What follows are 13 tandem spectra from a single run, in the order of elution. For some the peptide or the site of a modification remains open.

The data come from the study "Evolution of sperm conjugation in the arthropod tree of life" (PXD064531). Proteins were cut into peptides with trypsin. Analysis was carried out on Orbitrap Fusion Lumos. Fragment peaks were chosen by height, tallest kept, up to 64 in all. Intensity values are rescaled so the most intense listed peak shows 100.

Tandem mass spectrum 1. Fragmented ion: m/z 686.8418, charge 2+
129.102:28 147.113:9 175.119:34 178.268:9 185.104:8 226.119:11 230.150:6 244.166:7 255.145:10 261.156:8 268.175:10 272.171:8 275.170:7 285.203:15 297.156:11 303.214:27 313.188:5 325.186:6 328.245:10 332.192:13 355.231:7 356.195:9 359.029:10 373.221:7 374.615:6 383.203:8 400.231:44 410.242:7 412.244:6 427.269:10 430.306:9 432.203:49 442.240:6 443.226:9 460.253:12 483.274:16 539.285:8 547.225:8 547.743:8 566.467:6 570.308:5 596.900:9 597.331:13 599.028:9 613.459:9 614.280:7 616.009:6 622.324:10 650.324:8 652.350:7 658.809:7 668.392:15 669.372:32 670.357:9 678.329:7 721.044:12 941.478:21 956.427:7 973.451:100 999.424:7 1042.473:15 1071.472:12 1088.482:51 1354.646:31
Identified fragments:
ion	m/z
y1	175.119
y2	272.171
y3	432.203
y4	547.225
y8	973.451
y9	1088.482
b2	285.203
b3	400.231
b8	941.478
y2-NH3	255.145
y8-NH3	956.427
y10-NH3(2+)	614.280
b2-NH3	268.175
b3-NH3	383.203
parent-NH3(2+)	678.329
internal RN[Deamidated]GL	442.240
Suggested sequence: KRN[Deamidated]GLQQDC[Carbamidomethyl]PR (very strong, 99%)

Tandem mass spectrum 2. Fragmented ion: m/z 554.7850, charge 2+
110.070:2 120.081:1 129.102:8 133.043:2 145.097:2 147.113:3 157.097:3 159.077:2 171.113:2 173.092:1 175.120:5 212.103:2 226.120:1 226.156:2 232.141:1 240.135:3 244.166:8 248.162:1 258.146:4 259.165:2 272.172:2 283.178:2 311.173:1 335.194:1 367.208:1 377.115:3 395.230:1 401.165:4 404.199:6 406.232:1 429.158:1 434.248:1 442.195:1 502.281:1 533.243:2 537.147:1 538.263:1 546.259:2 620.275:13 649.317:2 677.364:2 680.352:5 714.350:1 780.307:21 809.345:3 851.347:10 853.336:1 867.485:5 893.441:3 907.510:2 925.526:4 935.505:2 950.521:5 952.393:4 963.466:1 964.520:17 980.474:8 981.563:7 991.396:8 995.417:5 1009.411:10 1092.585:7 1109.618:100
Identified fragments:
ion	m/z
y1	147.113
y2	248.162
y3	395.230
y6	677.364
y8	893.441
y9	980.474
b7	714.350
y1-H2O	129.102
imm. F	120.081
Suggested sequence: KSSEGPQFTK (strong, 90%)

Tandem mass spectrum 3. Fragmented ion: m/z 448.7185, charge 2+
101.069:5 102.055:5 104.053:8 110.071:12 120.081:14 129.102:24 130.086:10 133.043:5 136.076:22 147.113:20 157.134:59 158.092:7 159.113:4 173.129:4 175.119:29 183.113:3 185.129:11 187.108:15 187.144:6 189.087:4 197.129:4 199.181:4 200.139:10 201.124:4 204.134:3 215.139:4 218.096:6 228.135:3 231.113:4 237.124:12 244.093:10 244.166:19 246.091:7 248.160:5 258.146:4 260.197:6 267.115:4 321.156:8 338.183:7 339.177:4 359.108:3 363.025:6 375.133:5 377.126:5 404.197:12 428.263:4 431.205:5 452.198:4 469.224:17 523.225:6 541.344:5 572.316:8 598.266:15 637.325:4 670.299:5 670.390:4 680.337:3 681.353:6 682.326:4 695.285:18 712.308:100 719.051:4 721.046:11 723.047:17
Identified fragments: -
Suggested sequence: unidentified

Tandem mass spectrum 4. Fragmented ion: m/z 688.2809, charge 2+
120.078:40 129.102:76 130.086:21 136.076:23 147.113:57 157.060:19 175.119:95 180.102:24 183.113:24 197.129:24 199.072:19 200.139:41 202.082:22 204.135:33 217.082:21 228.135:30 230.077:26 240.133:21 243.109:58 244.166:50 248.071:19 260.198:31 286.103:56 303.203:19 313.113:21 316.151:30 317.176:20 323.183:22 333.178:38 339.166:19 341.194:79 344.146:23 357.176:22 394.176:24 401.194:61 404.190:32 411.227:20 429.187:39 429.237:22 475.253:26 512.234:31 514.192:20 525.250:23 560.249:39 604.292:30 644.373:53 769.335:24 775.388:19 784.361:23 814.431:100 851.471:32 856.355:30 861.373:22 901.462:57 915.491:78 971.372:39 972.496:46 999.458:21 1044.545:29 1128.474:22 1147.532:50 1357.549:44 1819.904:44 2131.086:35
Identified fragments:
ion	m/z
y1	147.113
y3	394.176
y8	999.458
y9	1128.474
b2	248.071
y1-H2O	129.102
y1-NH3	130.086
imm. F	120.078
Suggested sequence: C[Carbamidomethyl]SEFTN[Deamidated]EIC[Carbamidomethyl]SK (weak, 40%); another sequence or form (weak, 60%)

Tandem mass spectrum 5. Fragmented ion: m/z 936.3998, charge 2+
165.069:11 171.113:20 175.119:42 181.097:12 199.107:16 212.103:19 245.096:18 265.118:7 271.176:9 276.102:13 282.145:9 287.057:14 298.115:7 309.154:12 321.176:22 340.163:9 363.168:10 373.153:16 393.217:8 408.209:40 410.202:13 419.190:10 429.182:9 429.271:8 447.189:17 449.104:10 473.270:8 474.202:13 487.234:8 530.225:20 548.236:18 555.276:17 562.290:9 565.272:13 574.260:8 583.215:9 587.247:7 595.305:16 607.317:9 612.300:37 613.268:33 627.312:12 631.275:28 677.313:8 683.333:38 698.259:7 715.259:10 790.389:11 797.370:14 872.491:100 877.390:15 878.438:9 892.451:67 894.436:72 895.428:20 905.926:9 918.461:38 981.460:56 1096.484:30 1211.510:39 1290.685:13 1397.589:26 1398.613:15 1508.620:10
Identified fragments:
ion	m/z
y3	321.176
y4	408.209
y5	555.276
y6	612.300
y7	683.333
y8	797.370
y9	894.436
y10	981.460
y11	1096.484
y12	1211.510
y13	1397.589
b2	199.107
b4	474.202
y9-NH3	877.390
y14-NH3	1508.620
b2-H2O	181.097
b3-CH4SO	282.145
b4-CH4SO	410.202
a2	171.113
internal PNAG	340.163
internal AGFS	363.168
internal PM[Oxidation]Q	373.153
internal PNAGFS	574.260
Suggested sequence: TPM[Oxidation]QWDDSPNAGFSSSK with an M+1 precursor (very strong, 99%)

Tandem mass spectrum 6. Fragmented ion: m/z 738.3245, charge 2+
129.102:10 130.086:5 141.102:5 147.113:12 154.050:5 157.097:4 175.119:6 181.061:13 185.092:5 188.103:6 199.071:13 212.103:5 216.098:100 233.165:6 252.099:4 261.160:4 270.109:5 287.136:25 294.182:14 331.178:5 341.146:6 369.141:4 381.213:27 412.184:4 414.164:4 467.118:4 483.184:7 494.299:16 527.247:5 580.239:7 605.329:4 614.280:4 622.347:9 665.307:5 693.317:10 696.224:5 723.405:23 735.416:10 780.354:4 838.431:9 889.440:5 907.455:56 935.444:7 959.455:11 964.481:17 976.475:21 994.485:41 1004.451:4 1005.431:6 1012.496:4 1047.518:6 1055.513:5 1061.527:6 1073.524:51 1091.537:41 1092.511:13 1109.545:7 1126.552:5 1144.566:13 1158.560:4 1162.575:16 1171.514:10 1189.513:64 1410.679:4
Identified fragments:
ion	m/z
y1	147.113
y2	294.182
y3	381.213
y4	494.299
y6	723.405
y7	838.431
y8	1005.431
y10	1189.513
b2	216.098
b3	287.136
y1-H2O	129.102
y1-NH3	130.086
y5-NH3	605.329
y8-H3PO4	907.455
y9-H3PO4	994.485
y10-H3PO4	1091.537
y10-H2O	1171.514
y11-H3PO4	1162.575
b2-NH3	199.071
b3-NH3	270.109
a2	188.103
internal PS-CO	157.097
internal PS	185.092
internal PSS[Phospho]D	467.118
internal PSS[Phospho]DTQ	696.224
Suggested sequence: SQAPSS[Phospho]DTQLSFK (very strong, 99%)

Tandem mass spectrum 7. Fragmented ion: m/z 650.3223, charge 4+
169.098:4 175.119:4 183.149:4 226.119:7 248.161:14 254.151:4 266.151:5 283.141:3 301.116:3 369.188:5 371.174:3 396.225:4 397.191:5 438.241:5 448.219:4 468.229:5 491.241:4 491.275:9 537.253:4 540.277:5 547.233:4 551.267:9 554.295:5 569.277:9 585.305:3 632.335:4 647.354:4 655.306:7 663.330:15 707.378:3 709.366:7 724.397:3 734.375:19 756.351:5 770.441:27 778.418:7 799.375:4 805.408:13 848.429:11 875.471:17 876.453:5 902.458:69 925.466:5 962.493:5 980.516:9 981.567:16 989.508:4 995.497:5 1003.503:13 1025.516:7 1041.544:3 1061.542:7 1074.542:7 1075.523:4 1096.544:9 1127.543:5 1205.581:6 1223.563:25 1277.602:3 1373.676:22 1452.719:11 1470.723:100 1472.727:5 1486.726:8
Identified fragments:
ion	m/z
y2	248.161
y6	663.330
y8	805.408
y9	902.458
y10	1003.503
y11	1074.542
y12	1205.581
y14	1373.676
y15	1470.723
b6	554.295
b8	724.397
b11	980.516
b12	1127.543
y15-H2O	1452.719
b3-H2O	254.151
b8-NH3	707.378
internal PA	169.098
internal PQ	226.119
internal PPA	266.151
internal GPQ	283.141
internal PAMA	371.174
internal LGPQ	396.225
internal PPAM	397.191
internal PPAMA	468.229
internal PAAGDK	540.277
internal PPAMAT	569.277
Suggested sequence: ASLGPQLGAQGM[Oxidation]PPAMATPAAGDKDTK with an M+1 precursor (moderate, 75%); ASIGPQLGAQGM[Oxidation]PPAMATPAAGDKDTK with an M+1 precursor (very weak, 25%)
The sequence fits with Ile and with Leu.

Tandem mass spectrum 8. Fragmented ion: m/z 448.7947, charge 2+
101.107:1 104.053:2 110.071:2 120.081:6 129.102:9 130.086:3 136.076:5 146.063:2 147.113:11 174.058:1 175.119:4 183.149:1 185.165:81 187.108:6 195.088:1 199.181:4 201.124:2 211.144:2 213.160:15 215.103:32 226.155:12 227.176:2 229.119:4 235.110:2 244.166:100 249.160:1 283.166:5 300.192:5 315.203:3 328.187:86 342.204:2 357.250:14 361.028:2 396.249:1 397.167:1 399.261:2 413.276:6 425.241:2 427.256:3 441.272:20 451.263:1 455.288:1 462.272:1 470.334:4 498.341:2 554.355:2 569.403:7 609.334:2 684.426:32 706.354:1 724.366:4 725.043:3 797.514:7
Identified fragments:
ion	m/z
y1	147.113
y5	569.403
y7	797.514
y7(2+)	399.261
b2	229.119
b3	328.187
b4	441.272
y1-H2O	129.102
y1-NH3	130.086
a2	201.124
a3	300.192
a4	413.276
internal EVI	342.204
imm. K	101.107
Suggested sequence: VEVIPVLK (strong, 90%)

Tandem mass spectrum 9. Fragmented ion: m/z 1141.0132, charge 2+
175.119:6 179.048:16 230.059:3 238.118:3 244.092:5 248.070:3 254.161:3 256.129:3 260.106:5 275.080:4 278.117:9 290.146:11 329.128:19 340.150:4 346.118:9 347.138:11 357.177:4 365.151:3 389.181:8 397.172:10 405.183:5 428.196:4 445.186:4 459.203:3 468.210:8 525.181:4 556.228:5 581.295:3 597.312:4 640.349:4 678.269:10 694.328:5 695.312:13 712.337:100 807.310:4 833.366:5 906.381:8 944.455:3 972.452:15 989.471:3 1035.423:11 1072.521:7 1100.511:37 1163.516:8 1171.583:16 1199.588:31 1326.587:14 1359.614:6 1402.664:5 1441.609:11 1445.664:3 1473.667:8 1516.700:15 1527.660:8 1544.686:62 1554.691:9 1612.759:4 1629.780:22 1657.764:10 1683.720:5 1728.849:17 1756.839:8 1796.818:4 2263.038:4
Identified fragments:
ion	m/z
y1	179.048
y2	278.117
y3	365.151
y4	525.181
b2	254.161
b6	597.312
b7	712.337
b9	972.452
b10	1100.511
b11	1199.588
b12	1359.614
b13	1473.667
b14	1544.686
b15	1657.764
b16	1756.839
y2-H2O	260.106
y3-H2O	347.138
y10-H2O	1163.516
b7-H2O	694.328
b7-NH3	695.312
b14-NH3	1527.660
a9	944.455
a10	1072.521
a11	1171.583
a13	1445.664
a14	1516.700
a15	1629.780
a16	1728.849
internal C[Carbamidomethyl]S-H2O	230.059
internal PSA-H2O	238.118
internal C[Carbamidomethyl]S	248.070
internal PSA	256.129
internal C[Carbamidomethyl]N	275.080
internal C[Carbamidomethyl]NA	346.118
internal PYQ	389.181
internal VC[Carbamidomethyl]NA	445.186
internal C[Carbamidomethyl]NAI	459.203
Suggested sequence: RPSANADPYQVC[Carbamidomethyl]NAIVC[Carbamidomethyl]SVC[Carbamidomethyl] (very strong, 99%)

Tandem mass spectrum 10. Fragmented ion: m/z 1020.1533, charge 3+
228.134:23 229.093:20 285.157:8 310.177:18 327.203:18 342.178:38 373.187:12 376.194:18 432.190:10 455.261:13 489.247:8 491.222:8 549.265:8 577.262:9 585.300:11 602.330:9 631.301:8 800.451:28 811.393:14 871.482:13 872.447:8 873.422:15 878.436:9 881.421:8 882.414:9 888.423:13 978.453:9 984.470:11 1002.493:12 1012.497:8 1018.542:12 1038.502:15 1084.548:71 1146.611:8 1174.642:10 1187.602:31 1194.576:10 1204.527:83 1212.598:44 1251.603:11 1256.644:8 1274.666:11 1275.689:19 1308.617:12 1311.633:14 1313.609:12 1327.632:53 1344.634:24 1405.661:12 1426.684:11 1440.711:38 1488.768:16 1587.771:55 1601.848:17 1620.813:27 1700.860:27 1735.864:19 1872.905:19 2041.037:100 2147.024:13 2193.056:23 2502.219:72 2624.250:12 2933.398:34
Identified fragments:
ion	m/z
y3	376.194
y4	491.222
y10	1204.527
b3	285.157
b16(2+)	878.436
Suggested sequence: GINYYGGIDKFDPTITVPETWAEN[Deamidated]SNR (weak, 55%); another sequence or form (weak, 45%)

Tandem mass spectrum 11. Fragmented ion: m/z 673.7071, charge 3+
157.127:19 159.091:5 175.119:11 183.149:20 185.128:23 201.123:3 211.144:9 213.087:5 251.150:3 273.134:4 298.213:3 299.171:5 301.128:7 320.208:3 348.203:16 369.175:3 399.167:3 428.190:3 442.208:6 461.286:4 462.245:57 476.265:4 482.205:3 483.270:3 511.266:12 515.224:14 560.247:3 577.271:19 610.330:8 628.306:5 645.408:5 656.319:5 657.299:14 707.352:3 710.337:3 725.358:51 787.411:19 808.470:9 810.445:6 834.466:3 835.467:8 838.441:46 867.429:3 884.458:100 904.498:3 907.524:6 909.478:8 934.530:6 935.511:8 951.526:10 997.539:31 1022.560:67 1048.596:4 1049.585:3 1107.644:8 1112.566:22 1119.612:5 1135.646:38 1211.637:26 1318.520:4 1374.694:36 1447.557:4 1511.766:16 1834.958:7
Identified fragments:
ion	m/z
y1	175.119
y3	462.245
y4	577.271
y6	787.411
y7	884.458
y8	997.539
y9	1112.566
y10	1211.637
y11	1374.694
y12	1511.766
y15	1834.958
b2	185.128
b3	298.213
b6	645.408
b7	808.470
b8	907.524
b9	1022.560
b10	1135.646
y4-NH3	560.247
y5-H2O	656.319
y5-NH3	657.299
y7-NH3	867.429
y15-NH3(2+)	909.478
internal IP-CO	183.149
internal IP	211.144
internal PD	213.087
internal LH	251.150
internal HY-CO	273.134
internal HY	301.128
internal PLH	348.203
internal PDW	399.167
internal IPLH	461.286
internal PLHY	511.266
internal HYVD	515.224
internal PLHYV	610.330
internal PLHYVD	725.358
imm. W	159.091
Suggested sequence: AIIPLHYVDLPLPDWTR (moderate, 75%); another sequence or form (very weak, 25%)

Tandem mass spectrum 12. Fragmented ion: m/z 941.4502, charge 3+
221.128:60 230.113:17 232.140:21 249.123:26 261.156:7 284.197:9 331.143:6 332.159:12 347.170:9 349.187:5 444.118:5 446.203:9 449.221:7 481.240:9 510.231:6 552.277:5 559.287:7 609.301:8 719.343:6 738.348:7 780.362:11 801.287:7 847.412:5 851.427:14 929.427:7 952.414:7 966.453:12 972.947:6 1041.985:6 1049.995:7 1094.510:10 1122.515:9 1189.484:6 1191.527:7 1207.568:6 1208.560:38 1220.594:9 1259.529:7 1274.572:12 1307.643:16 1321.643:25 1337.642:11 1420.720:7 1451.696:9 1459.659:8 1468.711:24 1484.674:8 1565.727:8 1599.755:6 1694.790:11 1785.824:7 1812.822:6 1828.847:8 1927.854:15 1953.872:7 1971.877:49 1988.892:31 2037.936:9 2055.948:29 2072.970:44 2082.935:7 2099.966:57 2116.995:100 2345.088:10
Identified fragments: -
Suggested sequence: none found

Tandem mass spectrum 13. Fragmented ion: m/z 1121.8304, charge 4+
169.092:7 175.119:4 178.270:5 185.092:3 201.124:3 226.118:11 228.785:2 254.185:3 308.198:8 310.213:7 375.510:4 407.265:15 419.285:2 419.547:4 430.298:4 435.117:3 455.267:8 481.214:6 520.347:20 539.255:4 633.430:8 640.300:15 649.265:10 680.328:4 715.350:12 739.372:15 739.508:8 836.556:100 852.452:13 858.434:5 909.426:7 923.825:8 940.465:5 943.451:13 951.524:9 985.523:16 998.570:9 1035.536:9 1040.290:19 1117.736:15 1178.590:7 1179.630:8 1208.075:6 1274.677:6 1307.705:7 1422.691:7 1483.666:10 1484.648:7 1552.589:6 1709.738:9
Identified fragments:
ion	m/z
y1	175.119
y4	539.255
y5	640.300
y6	739.372
y7	852.452
y8	951.524
y10	1179.630
y11	1307.705
b8	998.570
b19(2+)	985.523
b3-NH3	308.198
internal PVI	310.213
Suggested sequence: KPVIIYFHPGGFVAGTGNNVWTGPQYFLDQDIVLVTSNYR with an M+1 precursor (strong, 85%); another sequence or form (very weak, 15%)